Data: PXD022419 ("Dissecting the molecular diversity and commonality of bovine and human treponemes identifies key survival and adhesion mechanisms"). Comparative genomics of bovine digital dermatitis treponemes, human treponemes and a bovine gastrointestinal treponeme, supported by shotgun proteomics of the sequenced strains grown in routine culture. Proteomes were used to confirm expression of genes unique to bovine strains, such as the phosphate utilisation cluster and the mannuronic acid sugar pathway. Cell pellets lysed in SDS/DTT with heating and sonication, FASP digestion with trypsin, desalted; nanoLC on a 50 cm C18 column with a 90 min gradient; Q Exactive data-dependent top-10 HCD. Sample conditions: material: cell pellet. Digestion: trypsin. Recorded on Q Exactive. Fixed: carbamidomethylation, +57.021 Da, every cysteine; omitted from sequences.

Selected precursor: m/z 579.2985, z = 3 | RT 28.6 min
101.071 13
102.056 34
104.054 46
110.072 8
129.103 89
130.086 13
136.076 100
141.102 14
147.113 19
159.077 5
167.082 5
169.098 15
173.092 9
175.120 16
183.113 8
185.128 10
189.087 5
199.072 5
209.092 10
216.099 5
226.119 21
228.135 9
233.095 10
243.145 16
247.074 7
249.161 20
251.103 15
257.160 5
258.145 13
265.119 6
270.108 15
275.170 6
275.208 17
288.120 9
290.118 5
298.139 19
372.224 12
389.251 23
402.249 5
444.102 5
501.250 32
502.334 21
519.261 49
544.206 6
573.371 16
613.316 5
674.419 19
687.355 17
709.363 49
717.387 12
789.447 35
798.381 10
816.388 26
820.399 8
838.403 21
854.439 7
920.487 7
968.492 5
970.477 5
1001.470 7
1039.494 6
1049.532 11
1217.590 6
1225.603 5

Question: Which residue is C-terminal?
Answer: Lysine, K.

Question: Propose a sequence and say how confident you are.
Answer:
1. KTGMTPAEMDTALNKK (prob. 0.99)

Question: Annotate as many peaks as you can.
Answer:
  129.10 y1-H2O
  519.26 b5
  104.05 immonium M
  789.45 y7
  102.06 immonium E
  501.25 b5-H2O
  816.39 b8
  389.25 y3
  502.33 y4
  674.42 y6
  147.11 y1
  298.14 PAE internal
  687.36 b7
  275.21 y2
  573.37 y5
  270.11 DTA-H2O internal
  130.09 y1-NH3
  372.22 y3-NH3
  1049.53 y9
  798.38 b8-H2O
  288.12 DTA internal
  920.49 y8
  544.21 PAEMD internal
  290.12 TGM internal